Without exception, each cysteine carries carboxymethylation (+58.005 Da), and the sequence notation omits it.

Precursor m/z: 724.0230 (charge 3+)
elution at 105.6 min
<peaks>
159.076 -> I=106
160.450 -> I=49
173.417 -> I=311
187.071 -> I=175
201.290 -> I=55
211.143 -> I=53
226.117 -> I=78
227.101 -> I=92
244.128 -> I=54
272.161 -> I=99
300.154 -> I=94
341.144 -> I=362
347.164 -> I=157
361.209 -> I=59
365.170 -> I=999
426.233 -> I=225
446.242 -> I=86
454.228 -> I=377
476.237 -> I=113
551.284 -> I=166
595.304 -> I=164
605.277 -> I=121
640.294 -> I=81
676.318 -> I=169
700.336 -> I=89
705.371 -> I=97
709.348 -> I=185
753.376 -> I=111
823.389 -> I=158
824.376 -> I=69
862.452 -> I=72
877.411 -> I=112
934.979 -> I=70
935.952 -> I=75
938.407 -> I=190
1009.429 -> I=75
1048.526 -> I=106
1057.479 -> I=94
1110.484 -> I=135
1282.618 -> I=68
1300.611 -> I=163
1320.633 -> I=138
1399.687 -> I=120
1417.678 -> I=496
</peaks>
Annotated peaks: 361.209 y3 +KDV, 476.237 y4 +D, 605.277 y5 +E, 676.318 y6 +A, 823.389 y7 +F, 938.407 y8 +D, 1009.429 y9 +A, 1110.484 y10 +T, 1320.633 y12 +PL, 1417.678 y13 +P, 709.348 y13^2, 935.952 y17^2, 187.071 b2 +DA, 300.154 b3 +I, 640.294 b6 +PEN, 753.376 b7 +L, 1399.687 y13-H2O, 700.336 y13-H2O^2, 159.076 a2, 272.161 a3, 211.143 int(IP), 227.101 int(PE), 244.128 int(DK), 341.144 int(PEN), 454.228 int(IPEN), 551.284 int(PENLP), 595.304 int(PPLTAD)
Sequence: DAIPENLPPLTADFAEDKDV 0.99
Elemental formula: C96H148N22O35
Calculated mass: 2169.0477 Da
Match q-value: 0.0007
Protein: Albumin (ALB, P02769)
Location: 319-338
Peptide ends: one end was not made by the enzyme
Residues the ladder does not order: D1-A2, P4-N6, P9-L10, K18-V20

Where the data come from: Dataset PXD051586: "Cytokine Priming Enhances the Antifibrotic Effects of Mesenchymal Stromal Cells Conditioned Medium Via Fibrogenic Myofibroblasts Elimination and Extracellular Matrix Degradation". Species sampled: Homo sapiens. Proteolysis: trypsin. Acquisition was done on Orbitrap Fusion.